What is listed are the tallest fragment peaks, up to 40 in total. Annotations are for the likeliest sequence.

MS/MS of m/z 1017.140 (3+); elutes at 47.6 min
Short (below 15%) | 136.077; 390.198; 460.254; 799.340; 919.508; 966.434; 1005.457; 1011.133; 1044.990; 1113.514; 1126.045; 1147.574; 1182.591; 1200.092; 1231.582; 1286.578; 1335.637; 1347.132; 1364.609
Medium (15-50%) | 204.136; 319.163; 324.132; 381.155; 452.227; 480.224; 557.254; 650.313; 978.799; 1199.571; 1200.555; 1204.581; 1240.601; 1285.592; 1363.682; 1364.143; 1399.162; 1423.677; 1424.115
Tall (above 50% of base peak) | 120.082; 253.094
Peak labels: 204.136 is y2; 319.163 is y3; 390.198 is y4; 650.313 is y6; 919.508 is y8; 460.254 is y8 2+; 1126.045 is y19 2+; 1199.571 is y20 2+; 1285.592 is y22 2+; 1399.162 is y25 2+; 978.799 is y26 3+; 253.094 is b2; 324.132 is b3; 381.155 is b4; 480.224 is b5; 799.340 is b8; 1200.555 is b21 2+; 452.227 is a5; 1011.133 is prec-H2O 3+; 120.082 is imm. F; 136.077 is imm. Y
Likeliest peptide: DHAGVGDFYGMFEAQ(deam)EIFDRIPYADGK
Probability correct: 45%

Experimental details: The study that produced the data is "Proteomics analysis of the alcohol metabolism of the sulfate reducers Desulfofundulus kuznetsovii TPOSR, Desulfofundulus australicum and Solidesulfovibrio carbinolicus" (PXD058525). Sample details: material: cells; genotype: wild type; treatment: electron donor: methanol; dose: 20 mM; medium: sulfate basal medium with cobalt and vitamin B12; time: mid-exponential phase. Enzymatic digestion was performed using trypsin. Mass spectrometer Orbitrap Exploris 480, fragmentation HCD.